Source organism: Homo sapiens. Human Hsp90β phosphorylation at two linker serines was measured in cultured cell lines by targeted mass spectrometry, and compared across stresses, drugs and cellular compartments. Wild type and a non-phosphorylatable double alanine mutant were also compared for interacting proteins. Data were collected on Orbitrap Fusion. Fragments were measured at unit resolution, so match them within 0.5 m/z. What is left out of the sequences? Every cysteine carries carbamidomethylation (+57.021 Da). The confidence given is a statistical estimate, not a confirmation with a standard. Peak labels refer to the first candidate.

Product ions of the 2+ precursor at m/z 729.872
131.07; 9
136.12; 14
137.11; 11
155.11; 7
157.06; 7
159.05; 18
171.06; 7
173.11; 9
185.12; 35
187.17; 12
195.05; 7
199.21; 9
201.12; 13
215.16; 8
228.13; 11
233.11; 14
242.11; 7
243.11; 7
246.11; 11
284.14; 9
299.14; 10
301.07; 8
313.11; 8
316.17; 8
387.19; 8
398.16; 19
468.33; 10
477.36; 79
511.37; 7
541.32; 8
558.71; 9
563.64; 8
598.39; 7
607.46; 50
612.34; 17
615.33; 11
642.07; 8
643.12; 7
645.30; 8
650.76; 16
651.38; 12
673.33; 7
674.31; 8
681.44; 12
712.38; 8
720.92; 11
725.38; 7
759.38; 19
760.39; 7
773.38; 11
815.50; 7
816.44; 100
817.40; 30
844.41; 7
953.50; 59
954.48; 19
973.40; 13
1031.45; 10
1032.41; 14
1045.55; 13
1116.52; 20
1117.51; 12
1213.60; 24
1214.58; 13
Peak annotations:
  185.12 y1
  299.14 y2
  398.16 y3
  511.37 y4
  612.34 y5
  759.38 y6
  816.44 y7
  953.50 y8
  477.36 y8++
  1116.52 y9
  558.71 y9++
  1213.60 y10
  607.46 y10++
  650.76 y11++
  159.05 b2
  246.11 b3
  598.39 y10-H2O++
  228.13 b3-H2O
  131.07 a2
  720.92 parent-H2O++
  136.12 Y immonium
  760.39 y6 isotope
  817.40 y7 isotope
  954.48 y8 isotope
  1117.51 y9 isotope
  1214.58 y10 isotope
Potential peptides:
1) SASPYHGFTIVNR(+10) (very strong)
Bond coverage: 11 of 12